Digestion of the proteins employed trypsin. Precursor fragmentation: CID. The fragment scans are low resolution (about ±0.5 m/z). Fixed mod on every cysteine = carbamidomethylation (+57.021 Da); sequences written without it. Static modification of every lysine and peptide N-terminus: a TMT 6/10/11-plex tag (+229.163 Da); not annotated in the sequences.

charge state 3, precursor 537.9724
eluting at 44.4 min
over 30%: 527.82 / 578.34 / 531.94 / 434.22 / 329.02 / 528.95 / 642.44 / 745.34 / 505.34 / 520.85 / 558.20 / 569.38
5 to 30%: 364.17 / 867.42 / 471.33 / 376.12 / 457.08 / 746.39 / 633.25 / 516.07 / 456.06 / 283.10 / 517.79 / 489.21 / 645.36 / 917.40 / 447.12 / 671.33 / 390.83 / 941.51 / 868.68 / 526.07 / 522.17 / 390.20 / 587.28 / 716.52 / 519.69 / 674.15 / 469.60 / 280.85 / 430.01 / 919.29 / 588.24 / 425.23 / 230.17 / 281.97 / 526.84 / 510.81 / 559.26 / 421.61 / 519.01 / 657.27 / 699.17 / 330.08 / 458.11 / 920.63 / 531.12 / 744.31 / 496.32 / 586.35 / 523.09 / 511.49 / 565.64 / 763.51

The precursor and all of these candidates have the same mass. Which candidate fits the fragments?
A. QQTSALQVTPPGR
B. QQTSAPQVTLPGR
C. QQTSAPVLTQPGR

C, which is QQTSAPVLTQPGR. Matching the b and y ions to the spectrum gives 8 for A, 8 for B and 11 for C.

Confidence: 0.99
Annotation: 329.02 (y3) | 457.08 (y4) | 558.20 (y5) | 671.33 (y6) | 867.42 (y8) | 434.22 (y8^2) | 469.60 (y9^2) | 587.28 (b3) | 674.15 (b4) | 745.34 (b5) | 421.61 (b6^2) | 941.51 (b7) | 471.33 (b7^2) | 527.82 (b8^2) | 578.34 (b9^2) | 642.44 (b10^2) | 425.23 (y8-H2O^2) | 657.27 (b4-NH3) | 569.38 (b9-H2O^2) | 633.25 (b10-H2O^2) | 531.94 (precursor-H2O^3) | 746.39 (b5 isotope)